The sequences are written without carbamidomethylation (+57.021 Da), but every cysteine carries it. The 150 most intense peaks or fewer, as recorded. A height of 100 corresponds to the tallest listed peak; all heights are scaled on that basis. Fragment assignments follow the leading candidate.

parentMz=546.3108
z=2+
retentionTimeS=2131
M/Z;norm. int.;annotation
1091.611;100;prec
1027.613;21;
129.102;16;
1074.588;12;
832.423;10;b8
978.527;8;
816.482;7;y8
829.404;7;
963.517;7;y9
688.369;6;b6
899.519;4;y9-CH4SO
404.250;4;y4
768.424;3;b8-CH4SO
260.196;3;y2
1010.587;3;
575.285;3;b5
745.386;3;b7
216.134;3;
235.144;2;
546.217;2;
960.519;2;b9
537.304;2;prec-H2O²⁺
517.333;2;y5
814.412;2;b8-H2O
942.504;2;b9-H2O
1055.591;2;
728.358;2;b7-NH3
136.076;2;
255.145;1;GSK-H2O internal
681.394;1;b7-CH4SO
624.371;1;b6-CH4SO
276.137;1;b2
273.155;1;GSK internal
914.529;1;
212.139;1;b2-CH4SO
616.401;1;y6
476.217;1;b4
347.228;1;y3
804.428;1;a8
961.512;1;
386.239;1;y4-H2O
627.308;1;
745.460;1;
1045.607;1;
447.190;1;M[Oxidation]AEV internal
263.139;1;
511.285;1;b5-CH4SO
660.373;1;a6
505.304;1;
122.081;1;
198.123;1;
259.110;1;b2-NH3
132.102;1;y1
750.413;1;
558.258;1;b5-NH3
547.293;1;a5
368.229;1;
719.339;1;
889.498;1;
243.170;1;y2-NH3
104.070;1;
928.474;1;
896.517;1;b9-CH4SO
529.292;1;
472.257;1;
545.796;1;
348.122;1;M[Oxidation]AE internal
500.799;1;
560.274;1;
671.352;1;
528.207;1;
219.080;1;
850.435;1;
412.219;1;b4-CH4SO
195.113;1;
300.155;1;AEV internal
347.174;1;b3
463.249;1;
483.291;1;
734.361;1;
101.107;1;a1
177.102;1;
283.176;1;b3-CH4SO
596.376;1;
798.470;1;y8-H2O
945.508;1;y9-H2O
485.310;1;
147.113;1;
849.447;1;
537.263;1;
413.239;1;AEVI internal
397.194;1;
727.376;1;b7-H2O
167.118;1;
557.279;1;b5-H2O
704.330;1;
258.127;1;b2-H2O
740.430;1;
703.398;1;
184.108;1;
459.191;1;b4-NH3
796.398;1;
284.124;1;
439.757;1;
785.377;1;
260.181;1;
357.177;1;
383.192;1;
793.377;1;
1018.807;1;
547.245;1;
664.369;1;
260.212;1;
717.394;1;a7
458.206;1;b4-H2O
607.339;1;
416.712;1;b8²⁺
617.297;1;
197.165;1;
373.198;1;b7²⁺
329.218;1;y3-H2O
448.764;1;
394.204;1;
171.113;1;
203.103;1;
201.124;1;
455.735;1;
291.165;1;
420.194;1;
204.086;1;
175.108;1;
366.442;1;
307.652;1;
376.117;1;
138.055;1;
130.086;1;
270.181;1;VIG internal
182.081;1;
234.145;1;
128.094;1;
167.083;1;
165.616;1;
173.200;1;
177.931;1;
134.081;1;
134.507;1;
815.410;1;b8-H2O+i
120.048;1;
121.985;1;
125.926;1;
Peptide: KM[Oxidation]AEVIGSKL, probability 99%
PTMs: oxidation on M2
Share of listed intensity explained: 65%
Measured neutral mass: 1090.607 Da

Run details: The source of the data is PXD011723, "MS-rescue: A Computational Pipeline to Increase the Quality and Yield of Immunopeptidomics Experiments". Taxon: Homo sapiens. Immunopeptidomics of the Jurkat T-cell leukemia line, in which HLA class I peptides were isolated after cell lysis with different detergents at concentrations above or below their critical micelle concentration. The data serve to test a computational pipeline that refines peptide-spectrum assignment using the HLA allele binding specificities of the cell line. The sample: strain: Jurkat; material: cells; health: T-cell acute lymphoblastic leukemia; treatment: lysis with sodium deoxycholate; dose: 0.25% (w/v); extract: HLA class I immunoprecipitation (W6/32); fraction: pooled odd fractions. Proteolytic digestion was not part of the sample preparation. Acquired on Orbitrap Fusion Lumos.